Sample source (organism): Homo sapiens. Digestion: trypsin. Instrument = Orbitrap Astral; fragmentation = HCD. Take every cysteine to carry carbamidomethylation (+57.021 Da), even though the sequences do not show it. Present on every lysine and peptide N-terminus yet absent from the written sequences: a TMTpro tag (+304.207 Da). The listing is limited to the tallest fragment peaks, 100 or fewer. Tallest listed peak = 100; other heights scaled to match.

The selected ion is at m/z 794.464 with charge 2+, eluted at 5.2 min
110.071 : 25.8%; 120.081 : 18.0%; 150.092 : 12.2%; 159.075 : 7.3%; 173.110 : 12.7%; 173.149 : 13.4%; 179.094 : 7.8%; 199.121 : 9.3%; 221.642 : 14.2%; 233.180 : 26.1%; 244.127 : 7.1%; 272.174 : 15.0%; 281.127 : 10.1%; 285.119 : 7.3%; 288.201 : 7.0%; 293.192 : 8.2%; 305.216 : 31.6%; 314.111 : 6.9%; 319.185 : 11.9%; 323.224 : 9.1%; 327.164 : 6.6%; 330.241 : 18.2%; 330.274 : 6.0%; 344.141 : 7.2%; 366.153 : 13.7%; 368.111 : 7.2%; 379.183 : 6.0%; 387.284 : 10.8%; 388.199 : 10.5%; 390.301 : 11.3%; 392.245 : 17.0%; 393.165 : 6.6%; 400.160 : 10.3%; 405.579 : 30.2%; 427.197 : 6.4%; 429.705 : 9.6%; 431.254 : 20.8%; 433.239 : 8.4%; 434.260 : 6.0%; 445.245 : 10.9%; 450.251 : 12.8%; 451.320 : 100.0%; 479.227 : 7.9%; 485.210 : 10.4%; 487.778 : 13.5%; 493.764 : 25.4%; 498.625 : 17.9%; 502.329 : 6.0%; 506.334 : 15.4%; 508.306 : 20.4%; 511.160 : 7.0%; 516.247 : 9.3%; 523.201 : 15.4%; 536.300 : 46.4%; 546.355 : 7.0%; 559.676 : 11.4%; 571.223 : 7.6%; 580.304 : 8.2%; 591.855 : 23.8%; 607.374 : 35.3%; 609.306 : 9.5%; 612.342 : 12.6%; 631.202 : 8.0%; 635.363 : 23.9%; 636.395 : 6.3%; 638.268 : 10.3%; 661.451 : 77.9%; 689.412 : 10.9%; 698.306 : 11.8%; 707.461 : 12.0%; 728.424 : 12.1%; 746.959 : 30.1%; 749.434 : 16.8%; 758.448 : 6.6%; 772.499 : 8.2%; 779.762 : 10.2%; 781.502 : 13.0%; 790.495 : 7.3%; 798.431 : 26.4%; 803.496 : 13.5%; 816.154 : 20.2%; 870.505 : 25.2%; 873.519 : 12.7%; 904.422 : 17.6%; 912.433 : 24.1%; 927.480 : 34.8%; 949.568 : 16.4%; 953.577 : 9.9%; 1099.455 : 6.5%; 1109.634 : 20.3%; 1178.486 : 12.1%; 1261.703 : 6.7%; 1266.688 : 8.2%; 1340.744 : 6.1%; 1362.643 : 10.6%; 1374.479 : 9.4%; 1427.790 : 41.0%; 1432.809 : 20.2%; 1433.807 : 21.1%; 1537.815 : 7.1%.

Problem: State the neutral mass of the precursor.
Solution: 1586.913 Da; that is (m/z − 1.00728) times 2.

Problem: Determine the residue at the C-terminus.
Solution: K, that is, lysine.

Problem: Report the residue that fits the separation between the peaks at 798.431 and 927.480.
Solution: Measured gap 129.049 versus residue mass 129.043: a match to glutamate (E).

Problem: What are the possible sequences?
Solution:
  SGSVYEPLK: 99%

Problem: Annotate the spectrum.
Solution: 451.320 is y1, 661.451 is y3, 790.495 is y4, 953.577 is y5, 392.245 is b1, 536.300 is b3, 635.363 is b4, 798.431 is b5, 927.480 is b6, 772.499 is y4-H2O, 431.254 is b2-H2O, 508.306 is a3, 607.374 is a4, 244.127 is internal GSV, 305.216 is tag ion

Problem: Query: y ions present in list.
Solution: y1, y3, y4 and y5.

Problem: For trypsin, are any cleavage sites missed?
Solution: No, none.

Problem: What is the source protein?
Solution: Phosphorylase b kinase regulatory subunit beta (PHKB, Q93100), residues 25 to 33.